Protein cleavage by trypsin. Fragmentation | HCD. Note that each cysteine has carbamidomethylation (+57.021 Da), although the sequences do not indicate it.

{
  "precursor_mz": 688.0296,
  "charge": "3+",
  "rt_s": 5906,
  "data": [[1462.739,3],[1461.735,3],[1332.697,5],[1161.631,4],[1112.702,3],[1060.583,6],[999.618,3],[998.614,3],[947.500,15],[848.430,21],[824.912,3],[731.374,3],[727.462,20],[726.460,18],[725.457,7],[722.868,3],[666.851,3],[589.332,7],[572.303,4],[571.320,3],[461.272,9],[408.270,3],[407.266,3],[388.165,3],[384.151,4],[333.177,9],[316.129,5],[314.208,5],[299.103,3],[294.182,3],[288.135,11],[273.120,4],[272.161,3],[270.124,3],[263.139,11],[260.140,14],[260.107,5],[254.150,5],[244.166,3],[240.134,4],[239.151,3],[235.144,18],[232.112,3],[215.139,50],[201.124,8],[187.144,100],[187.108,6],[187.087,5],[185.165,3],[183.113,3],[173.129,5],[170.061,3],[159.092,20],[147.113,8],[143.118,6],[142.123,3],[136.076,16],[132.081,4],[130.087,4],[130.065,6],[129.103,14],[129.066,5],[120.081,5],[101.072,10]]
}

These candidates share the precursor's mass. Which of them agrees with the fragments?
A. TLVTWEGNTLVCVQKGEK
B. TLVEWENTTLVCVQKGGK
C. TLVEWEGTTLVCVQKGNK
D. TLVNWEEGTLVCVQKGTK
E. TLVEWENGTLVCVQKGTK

A fits best. The number of matched b and y ions is 14 for A, 3 for B, 3 for C, 3 for D and 3 for E.

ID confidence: firm, 99%
Peak assignments: 101.072 (Q immonium) | 129.103 (y1-H2O) | 130.087 (y1-NH3) | 147.113 (y1) | 159.092 (W immonium) | 173.129 (int(VT-CO)) | 183.113 (int(VT-H2O)) | 187.144 (a2) | 201.124 (int(VT)) | 215.139 (b2) | 232.112 (int(VC-CO)) | 260.107 (int(VC)) | 260.140 (int(TW-CO)) | 270.124 (int(TW-H2O)) | 273.120 (int(GNT)) | 288.135 (int(TW)) | 314.208 (b3) | 316.129 (int(WE)) | 333.177 (y3) | 388.165 (int(CVQ)) | 461.272 (y4) | 571.320 (y5-H2O) | 572.303 (y5-NH3) | 589.332 (y5) | 666.851 (y12++) | 731.374 (y13++) | 848.430 (y7) | 947.500 (y8) | 1060.583 (y9) | 1161.631 (y10) | 1332.697 (y12) | 1461.735 (y13) | 1462.739 (y13 isotope)